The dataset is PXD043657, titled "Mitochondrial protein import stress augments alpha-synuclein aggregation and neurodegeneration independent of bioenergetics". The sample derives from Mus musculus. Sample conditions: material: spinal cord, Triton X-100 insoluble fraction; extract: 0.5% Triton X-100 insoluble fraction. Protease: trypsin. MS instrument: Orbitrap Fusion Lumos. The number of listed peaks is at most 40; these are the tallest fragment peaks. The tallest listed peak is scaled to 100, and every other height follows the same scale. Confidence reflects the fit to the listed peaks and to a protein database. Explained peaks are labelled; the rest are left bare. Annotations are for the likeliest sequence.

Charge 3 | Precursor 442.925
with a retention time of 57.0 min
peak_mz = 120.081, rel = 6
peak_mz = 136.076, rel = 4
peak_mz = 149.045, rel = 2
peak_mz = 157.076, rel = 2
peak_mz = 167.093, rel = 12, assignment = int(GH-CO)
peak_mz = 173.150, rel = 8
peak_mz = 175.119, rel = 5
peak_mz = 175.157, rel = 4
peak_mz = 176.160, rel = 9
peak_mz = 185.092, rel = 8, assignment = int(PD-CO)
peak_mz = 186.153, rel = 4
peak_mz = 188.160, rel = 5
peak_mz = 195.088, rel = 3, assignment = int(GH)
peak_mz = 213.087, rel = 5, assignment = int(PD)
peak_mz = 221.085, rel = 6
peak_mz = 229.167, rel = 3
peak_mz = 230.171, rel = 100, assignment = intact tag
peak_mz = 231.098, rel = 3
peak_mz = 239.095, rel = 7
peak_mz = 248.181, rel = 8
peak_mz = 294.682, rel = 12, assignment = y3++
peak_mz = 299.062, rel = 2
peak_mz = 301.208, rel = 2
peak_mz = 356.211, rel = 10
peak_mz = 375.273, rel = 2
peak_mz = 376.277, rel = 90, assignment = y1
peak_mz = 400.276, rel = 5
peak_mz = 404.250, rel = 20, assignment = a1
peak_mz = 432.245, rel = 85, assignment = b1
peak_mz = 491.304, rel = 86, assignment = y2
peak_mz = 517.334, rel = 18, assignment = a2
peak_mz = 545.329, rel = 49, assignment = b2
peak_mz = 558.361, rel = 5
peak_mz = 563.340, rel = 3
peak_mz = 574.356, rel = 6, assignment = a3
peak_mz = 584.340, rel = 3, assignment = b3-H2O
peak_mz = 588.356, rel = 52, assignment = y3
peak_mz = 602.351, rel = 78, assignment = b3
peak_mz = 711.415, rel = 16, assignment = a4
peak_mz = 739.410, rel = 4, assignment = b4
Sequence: (tmt)-W(ox)LGHPDK(tmt) - strong, 90%
PTMs: a TMT 6/10/11-plex tag on the N-terminus, oxidation on W1 and a TMT 6/10/11-plex tag on K7
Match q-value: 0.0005
Protein match: Myelin proteolipid protein (Plp1, P60202)
Protein positions: 145-151
Organism: Mus musculus